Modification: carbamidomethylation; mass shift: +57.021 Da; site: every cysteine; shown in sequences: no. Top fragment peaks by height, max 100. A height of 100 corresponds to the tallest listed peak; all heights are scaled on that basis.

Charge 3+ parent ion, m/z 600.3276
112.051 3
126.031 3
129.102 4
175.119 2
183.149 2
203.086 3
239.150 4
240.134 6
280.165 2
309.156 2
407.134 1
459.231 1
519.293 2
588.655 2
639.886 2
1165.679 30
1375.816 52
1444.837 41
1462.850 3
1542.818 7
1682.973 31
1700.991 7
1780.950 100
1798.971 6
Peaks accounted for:
| m/z | ion |
|---|---|
| 175.119 | y1 |
| 1165.679 | y10 |
| 639.886 | y11++ |
| 1375.816 | y12 |
| 1542.818 | y13 |
| 1444.837 | y13-H3PO4 |
| 239.150 | b2-H2O |
| 240.134 | b2-NH3 |
| 407.134 | b3-NH3 |
| 1798.971 | parent |
First choice: QKS[+79.9663]PLPTRPLQNLAR
Certainty: fairly confident, 90%
Chemical formula: C75H132N25O24P
Precursor error: -0.3 ppm
Matched intensity: 48%
Bonds covered: 5 of 14
Precursor neutral mass: 1797.961 Da

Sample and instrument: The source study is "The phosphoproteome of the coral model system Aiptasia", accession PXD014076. This sample is of Exaiptasia diaphana origin. Sample conditions: material: whole anemones; extract: TiO2 phosphopeptide enrichment after high pH fractionation. Enzyme used for proteolysis: trypsin. Peaks come from MaxQuant's processed lists, in which most multiply charged fragments are given as 1+.